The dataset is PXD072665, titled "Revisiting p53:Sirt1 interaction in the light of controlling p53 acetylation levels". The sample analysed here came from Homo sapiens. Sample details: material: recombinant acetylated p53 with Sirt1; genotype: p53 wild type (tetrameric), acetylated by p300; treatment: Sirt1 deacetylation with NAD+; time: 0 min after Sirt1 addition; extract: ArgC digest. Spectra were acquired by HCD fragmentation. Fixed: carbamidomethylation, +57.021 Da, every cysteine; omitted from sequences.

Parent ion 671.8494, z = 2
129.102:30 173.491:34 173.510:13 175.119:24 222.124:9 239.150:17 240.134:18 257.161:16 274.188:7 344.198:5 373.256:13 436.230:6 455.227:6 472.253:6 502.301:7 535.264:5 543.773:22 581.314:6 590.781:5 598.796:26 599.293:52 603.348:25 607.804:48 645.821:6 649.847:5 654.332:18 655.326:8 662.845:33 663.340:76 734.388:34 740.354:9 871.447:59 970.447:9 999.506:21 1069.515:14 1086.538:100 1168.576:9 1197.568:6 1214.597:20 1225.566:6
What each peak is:
y1 +R 175.119
y2 +V 274.188
y3 +V 373.256
y4 +E 502.301
y5 +T 603.348
y6 +M 734.388
y7 +H 871.447
y7²⁺ 436.230
y8 +Q 999.506
y9 +S 1086.538
y9²⁺ 543.773
y10 +Q 1214.597
y10²⁺ 607.804
b2 +KQ 257.161
b3 +S 344.198
b4 +Q 472.253
b6 +HM 740.354
b8 +TE 970.447
b9 +V 1069.515
b9²⁺ 535.264
b10 +V 1168.576
y10-NH3 1197.568
y10-H2O²⁺ 598.796
y10-NH3²⁺ 599.293
b2-H2O 239.150
b2-NH3 240.134
b4-NH3 455.227
prec-H2O²⁺ 662.845
prec-NH3²⁺ 663.340
Sequence: KQSQHMTEVVR
Posterior probability: 0.99
Mods: none
Calculated mass: 1341.6823 Da
Error: +1.4 ppm
Bond coverage: 10 of 10
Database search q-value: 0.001
Protein: Cellular tumor antigen p53 (TP53, P04637)
Position in protein: 164-174
Organism: Homo sapiens
Observed mass: 1341.684 Da
Order taken from the database: none